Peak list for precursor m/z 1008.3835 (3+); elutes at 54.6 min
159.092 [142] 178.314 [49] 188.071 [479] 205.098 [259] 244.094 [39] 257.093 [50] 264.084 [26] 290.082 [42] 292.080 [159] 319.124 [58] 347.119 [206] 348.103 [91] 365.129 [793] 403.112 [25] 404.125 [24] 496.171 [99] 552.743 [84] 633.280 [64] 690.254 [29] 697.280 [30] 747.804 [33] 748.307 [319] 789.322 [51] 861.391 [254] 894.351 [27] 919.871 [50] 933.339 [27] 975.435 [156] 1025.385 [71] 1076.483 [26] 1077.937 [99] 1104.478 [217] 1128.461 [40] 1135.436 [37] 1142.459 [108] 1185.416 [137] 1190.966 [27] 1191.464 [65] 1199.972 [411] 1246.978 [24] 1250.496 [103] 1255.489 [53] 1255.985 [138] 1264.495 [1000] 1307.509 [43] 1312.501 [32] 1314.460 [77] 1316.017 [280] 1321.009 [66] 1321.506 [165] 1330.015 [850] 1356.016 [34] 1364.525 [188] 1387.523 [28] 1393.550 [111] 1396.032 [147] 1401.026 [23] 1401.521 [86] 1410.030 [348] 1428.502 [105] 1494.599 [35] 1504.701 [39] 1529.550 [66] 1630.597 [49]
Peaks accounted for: 205.098 y1 +W, 365.129 y2 +C[+57.0215], 496.171 y3 +M, 1025.385 y7, 1185.416 y8 +C[+57.0215], 1314.460 y9 +E, 1428.502 y10 +N, 1529.550 y11 +T, 1630.597 y12 +T, 633.280 b5, 748.307 b6 +D, 861.391 b7 +I, 975.435 b8 +N, 1104.478 b9 +E, 552.743 b9 2+, 1393.550 b11 +C[+57.0215]E, 697.280 b11 2+, 1494.599 b12 +T, 747.804 b12 2+, 919.871 b15 2+ +TNE, 1077.937 b17 2+ +C[+57.0215]R, 1142.459 b18 2+ +E, 1199.972 b19 2+ +D, 1330.015 b21 2+ +EM, 1410.030 b22 2+ +C[+57.0215], 347.119 y2-H2O, 789.322 b13-H2O 2+, 1190.966 b19-H2O 2+, 1191.464 b19-NH3 2+, 1255.489 b20-H2O 2+, 1255.985 b20-NH3 2+, 1321.009 b21-H2O 2+, 1321.506 b21-NH3 2+, 1401.026 b22-H2O 2+, 1401.521 b22-NH3 2+, 1076.483 a9, 244.094 internal-QD, 264.084 internal-MC[+57.0215]-CO, 290.082 internal-EC[+57.0215], 292.080 internal-MC[+57.0215], 404.125 internal-C[+57.0215]QD, 159.092 W immonium
Interpretation: SRTC[+57.0215]QDINEC[+57.0215]ETTNEC[+57.0215]REDEMC[+57.0215]W
How sure: confident
Elemental formula: C115H179N37O49S5; Monoisotopic mass: 3022.1256 Da; Bond coverage: 17 of 22; Neutral mass: 3022.129 Da; Specificity: one end was not made by the enzyme; Residues the ladder does not order: S1-Q5, C10-E11

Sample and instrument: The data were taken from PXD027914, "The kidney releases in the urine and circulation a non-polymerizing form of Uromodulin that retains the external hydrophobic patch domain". The biological source of the sample is Homo sapiens. Sample conditions: method: Orbitrap Fusion Lumos, chymotrypsin digest, EThcD. Protease used: chymotrypsin. MS2 fragmentation method: HCD.